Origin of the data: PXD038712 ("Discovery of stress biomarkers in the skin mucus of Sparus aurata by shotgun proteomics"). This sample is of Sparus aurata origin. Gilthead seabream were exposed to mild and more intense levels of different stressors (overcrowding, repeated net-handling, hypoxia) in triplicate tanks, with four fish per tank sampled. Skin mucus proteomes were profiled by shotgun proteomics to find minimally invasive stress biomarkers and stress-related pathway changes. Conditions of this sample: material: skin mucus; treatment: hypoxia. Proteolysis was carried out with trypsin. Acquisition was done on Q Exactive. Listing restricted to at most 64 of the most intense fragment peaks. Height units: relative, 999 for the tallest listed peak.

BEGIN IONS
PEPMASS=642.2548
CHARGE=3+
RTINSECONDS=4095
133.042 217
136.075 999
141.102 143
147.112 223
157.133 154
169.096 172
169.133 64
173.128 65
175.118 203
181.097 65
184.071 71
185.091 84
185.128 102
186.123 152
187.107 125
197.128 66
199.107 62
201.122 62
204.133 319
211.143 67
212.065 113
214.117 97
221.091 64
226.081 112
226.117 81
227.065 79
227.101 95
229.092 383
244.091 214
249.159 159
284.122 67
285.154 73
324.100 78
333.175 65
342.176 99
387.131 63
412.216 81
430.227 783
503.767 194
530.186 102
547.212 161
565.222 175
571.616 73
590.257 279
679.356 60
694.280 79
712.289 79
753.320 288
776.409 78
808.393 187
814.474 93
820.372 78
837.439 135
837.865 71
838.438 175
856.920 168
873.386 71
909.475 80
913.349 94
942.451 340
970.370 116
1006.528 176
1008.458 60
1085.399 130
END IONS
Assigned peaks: y1 +K at 147.112, y2 +G at 204.133, y3 +E at 333.175, y4 +P at 430.227, y5 +C[Carbamidomethyl] at 590.257, y6 +Y at 753.320, y7 +C[Carbamidomethyl] at 913.349, y8 +G at 970.370, y9 +D at 1085.399, b2 +QD at 244.091, b5 +YTG at 565.222, b6 +F at 712.289, y2-H2O at 186.123, y2-NH3 at 187.107, y4-H2O at 412.216, b2-H2O at 226.081, b2-NH3 at 227.065, b5-H2O at 547.212, b6-H2O at 694.280, internal PE-CO at 199.107, internal PE at 227.101, internal PEG at 284.122, internal C[Carbamidomethyl]Y at 324.100, internal C[Carbamidomethyl]PE at 387.131, immonium C(cam) at 133.042, immonium Y at 136.075
Candidate sequences:
#1 QDYTGFQDGC[Carbamidomethyl]YC[Carbamidomethyl]PEGK (99%)
Modified residues: carbamidomethylation on C10 and carbamidomethylation on C12
Elemental formula: C81H113N21O30S2
Monoisotopic mass: 1923.7404 Da
Precursor mass error: +1.1 ppm
Share of listed intensity explained: 53%
Precursor neutral mass: 1923.743 Da
Order not shown by the fragments: Q1-D2, Y3-G5